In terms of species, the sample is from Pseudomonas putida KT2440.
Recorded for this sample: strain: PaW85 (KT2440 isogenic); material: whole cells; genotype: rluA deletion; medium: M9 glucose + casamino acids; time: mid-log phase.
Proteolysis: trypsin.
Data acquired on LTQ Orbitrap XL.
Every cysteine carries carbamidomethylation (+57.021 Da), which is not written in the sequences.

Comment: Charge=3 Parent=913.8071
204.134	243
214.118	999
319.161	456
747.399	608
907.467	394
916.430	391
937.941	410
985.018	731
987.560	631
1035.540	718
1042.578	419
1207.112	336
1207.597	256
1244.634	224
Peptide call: VNLDDITPEEVASWKPGETILLN[Deamidated]GK
Match confidence: 90%
Could also be: none found
Modified residues: deamidation on N23; Formula: C122H195N29O42; Precursor mass error: -0.7 ppm; Intensity explained: 57%; Backbone bonds with an ion: 7 of 24; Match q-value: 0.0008; Protein: Fumarate hydratase class I (PP_0897, Q88PF3); Protein positions: 317-341; Taxon: Pseudomonas putida; Residues the ladder does not order: V1-N2, D4-I6, P8-K15, P16-L22, G24-K25
Peaks accounted for: 204.134: y2 | 214.118: b2 | 319.161: y3 | 985.018: y18++ | 1035.540: y19++ | 1042.578: y10 | 1207.112: y22++